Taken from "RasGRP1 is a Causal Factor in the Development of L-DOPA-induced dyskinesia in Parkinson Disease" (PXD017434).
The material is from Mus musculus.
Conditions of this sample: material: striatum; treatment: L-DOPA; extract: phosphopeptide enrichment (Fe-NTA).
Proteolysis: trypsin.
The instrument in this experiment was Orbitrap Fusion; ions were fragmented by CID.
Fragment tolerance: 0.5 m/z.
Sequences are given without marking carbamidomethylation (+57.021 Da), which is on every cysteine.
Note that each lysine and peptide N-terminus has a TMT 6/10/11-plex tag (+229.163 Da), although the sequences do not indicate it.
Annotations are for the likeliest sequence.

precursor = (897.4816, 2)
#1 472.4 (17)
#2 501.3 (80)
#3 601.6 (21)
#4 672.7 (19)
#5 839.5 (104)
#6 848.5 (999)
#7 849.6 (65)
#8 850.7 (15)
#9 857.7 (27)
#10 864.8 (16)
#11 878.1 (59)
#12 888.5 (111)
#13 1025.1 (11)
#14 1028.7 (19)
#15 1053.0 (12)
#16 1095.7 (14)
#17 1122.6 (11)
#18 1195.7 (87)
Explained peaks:
- y(5), 501.3
- b(3), 601.6
- prec-H3PO4++, 848.5
- prec-H2O++, 888.5
- y(9)-H3PO4, 1095.7
- b(7)-H3PO4, 1195.7
Suggested sequence: EIEAPKS[Phospho]PGTAR
Chance of being right: 90%
Also possible: none found
Mods: phosphorylation on S7
Formula: C69[13C]8H131N18[15N]2O26P
Cleavages seen: 2 of 11
Protein's organism: Mus musculus
Measured neutral mass: 1792.949 Da
Residues whose order the peaks leave open: E1-E3, A4-S7, P8-R12